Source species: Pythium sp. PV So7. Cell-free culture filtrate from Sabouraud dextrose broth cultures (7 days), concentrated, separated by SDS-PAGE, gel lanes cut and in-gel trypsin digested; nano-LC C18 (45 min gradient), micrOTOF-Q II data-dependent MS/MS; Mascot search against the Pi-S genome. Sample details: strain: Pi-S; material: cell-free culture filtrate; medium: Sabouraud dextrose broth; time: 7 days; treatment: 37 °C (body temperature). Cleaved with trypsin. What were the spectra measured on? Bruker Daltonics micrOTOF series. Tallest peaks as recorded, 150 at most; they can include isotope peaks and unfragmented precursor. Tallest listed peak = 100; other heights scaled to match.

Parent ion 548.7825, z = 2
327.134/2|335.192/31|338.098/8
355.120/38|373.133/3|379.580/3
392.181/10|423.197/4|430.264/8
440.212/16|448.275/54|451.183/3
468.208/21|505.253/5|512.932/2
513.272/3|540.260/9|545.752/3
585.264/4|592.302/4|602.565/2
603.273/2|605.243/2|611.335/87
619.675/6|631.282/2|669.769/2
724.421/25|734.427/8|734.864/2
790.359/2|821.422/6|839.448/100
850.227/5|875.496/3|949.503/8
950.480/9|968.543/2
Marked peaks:
335.19	y3
448.28	y4
611.34	y5
724.42	y6
839.45	y7
373.13	b3
430.26	y4-H2O
949.50	y8-H2O
950.48	y8-NH3
355.12	b3-H2O
468.21	b4-H2O
540.26	precursor-NH3++
392.18	internal DLY
Rank 1: EQDLYLSTK
Reliability: almost certain
PTMs: none
Calculated mass: 1095.5448 Da
Precursor mass error: +5.1 ppm
Matched intensity: 80%
Bonds covered: 5 of 8
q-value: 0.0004
Observed mass: 1095.550 Da